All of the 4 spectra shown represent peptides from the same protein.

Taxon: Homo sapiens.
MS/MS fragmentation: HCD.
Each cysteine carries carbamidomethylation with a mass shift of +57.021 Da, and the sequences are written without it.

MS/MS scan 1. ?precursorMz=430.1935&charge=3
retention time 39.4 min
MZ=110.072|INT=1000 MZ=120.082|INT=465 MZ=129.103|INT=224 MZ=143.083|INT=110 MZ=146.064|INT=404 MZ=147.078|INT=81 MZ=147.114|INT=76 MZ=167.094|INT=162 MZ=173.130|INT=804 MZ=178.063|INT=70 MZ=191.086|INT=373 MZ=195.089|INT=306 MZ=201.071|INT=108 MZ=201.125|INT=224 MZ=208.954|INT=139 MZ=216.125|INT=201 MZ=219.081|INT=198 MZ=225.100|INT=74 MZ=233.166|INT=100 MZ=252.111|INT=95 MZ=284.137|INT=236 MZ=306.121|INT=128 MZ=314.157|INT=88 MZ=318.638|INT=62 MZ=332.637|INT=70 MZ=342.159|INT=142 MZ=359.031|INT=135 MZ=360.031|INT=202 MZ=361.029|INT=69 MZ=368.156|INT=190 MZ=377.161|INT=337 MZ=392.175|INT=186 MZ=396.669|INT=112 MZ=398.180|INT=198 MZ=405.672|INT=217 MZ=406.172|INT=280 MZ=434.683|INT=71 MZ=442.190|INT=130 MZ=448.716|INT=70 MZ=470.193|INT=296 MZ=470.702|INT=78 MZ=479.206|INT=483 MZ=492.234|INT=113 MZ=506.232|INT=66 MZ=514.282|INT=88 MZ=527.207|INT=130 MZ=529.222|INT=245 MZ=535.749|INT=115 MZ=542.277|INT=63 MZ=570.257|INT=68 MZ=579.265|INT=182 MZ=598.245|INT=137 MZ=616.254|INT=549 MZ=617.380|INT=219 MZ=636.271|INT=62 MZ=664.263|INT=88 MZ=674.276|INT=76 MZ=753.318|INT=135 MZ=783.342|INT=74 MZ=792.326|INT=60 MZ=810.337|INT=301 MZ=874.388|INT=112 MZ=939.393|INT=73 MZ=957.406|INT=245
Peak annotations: {"147.078": "y2", "284.137": "y3", "398.180": "y5", "529.222": "y6", "616.254": "y7", "753.318": "y8", "377.161": "y8²⁺", "810.337": "y9", "405.672": "y9²⁺", "957.406": "y10", "479.206": "y10²⁺", "535.749": "y11²⁺", "579.265": "y12²⁺", "219.081": "b2", "598.245": "y7-H2O", "368.156": "y8-H2O²⁺", "792.326": "y9-H2O", "396.669": "y9-H2O²⁺", "939.393": "y10-H2O", "570.257": "y12-H2O²⁺", "201.071": "b2-H2O", "314.157": "b3-H2O", "191.086": "a2", "167.094": "GH-CO internal", "173.130": "SI-CO internal", "195.089": "GH internal", "201.125": "SI internal", "225.100": "HS internal", "252.111": "GGH internal", "342.159": "FGH internal", "110.072": "immonium H", "120.082": "immonium F"}
Peptide: MSIFGHSMGGHGA (firm)

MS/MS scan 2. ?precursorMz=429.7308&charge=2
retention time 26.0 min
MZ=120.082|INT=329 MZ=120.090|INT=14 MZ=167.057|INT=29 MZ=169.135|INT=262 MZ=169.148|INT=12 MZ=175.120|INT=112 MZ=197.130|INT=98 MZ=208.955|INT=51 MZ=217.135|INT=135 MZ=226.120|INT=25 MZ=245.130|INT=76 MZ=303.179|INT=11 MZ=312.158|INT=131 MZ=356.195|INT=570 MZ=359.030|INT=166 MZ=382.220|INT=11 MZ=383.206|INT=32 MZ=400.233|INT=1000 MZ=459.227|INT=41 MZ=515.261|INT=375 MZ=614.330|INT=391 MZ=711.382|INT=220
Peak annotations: {"175.120": "y1", "303.179": "y2", "400.233": "y3", "515.261": "y4", "614.330": "y5", "711.382": "y6", "356.195": "y6²⁺", "245.130": "b2", "459.227": "b4", "382.220": "y3-H2O", "383.206": "y3-NH3", "217.135": "a2", "169.135": "PV-CO internal", "197.130": "PV internal", "226.120": "PQ internal", "312.158": "PVD internal", "120.082": "immonium F"}
Peptide: FPVDPQR (firm)

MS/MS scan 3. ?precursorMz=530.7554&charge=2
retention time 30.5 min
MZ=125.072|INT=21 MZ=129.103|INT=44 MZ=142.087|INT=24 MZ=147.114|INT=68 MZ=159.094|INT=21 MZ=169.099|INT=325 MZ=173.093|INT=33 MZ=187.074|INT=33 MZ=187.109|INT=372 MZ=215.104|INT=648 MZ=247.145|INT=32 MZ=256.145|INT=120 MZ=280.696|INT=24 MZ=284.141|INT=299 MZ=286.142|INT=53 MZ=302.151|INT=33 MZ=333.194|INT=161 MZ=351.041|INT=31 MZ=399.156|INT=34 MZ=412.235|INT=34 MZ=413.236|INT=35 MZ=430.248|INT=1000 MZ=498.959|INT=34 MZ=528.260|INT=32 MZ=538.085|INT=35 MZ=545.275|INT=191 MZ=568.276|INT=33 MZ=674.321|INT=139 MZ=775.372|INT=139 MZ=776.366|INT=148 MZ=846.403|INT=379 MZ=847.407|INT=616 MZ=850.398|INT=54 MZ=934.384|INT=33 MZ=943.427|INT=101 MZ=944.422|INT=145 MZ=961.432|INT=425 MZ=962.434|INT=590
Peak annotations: {"147.114": "y1", "333.194": "y2", "430.248": "y3", "545.275": "y4", "674.321": "y5", "775.372": "y6", "846.403": "y7", "961.432": "y8", "215.104": "b2", "286.142": "b3", "129.103": "y1-H2O", "412.235": "y3-H2O", "943.427": "y8-H2O", "187.109": "a2", "173.093": "AT internal", "187.074": "DA internal", "256.145": "PW-CO internal", "284.141": "PW internal", "159.094": "immonium W"}
Peptide: VDATEDPWK (firm)

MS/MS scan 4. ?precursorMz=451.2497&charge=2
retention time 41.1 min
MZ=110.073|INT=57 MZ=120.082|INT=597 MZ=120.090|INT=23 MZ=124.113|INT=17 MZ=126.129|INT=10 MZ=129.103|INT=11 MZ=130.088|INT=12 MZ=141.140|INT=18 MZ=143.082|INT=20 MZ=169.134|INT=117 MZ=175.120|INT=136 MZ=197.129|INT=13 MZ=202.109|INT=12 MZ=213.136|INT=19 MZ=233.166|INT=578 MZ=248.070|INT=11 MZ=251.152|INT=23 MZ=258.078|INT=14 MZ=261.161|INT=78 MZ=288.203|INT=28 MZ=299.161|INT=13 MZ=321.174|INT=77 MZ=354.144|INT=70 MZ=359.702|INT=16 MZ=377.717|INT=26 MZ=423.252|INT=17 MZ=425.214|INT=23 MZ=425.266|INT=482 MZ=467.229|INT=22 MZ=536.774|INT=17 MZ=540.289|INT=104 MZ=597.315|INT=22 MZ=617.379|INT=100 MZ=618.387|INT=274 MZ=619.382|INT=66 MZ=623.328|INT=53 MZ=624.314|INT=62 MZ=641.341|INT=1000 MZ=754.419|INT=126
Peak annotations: {"175.120": "y1", "288.203": "y2", "425.266": "y3", "540.289": "y4", "641.341": "y5", "321.174": "y5²⁺", "754.419": "y6", "377.717": "y6²⁺", "261.161": "b2", "623.328": "y5-H2O", "624.314": "y5-NH3", "233.166": "a2", "251.152": "HI internal", "354.144": "TDH internal", "467.229": "ITDH internal", "110.073": "immonium H", "120.082": "immonium F"}
Peptide: FITDHIR (firm)

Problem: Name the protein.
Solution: S-formylglutathione hydrolase (ESD, P10768).

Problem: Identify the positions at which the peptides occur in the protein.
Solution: VDATEDPWK (107-115), FPVDPQR (136-142), MSIFGHSMGGHGA (143-155), FITDHIR (268-274).

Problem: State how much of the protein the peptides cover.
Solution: covered=36; length=282 residues; coverage=13%